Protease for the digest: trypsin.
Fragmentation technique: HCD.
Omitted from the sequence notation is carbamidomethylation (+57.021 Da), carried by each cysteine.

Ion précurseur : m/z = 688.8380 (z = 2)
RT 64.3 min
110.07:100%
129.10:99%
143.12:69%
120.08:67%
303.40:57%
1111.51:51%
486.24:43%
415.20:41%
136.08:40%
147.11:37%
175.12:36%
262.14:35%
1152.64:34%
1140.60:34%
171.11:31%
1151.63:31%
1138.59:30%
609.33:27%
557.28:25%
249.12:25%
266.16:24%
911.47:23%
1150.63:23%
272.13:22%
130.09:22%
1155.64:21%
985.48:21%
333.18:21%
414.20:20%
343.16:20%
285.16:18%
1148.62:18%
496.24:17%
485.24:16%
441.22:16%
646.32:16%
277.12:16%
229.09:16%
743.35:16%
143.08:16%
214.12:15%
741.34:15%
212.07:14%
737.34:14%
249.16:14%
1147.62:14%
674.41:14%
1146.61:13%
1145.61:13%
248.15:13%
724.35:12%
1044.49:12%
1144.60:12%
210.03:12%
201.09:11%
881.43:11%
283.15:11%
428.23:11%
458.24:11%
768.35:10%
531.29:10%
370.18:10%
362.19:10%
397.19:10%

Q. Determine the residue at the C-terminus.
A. Residue: lysine (K).

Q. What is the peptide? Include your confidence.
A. HKNCLDLYADK
Posterior probability: 99%

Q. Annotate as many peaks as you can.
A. 147.11 y1 | 262.14 y2 | 333.18 y3 | 496.24 y4 | 609.33 y5 | 724.35 y6 | 1111.51 y9 | 266.16 b2 | 768.35 b6 | 881.43 b7 | 441.22 b7²⁺ | 1044.49 b8 | 129.10 y1-H2O | 130.09 y1-NH3 | 248.15 b2-H2O | 362.19 b3-H2O | 110.07 imm(H) | 136.08 imm(Y)

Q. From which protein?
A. 2-oxoglutarate dehydrogenase, mitochondrial (Ogdh1, A8JNU6), residues 527 to 537.

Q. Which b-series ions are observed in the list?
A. b2, b6, b7 and b8.

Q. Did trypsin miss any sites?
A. 1 missed: after K2.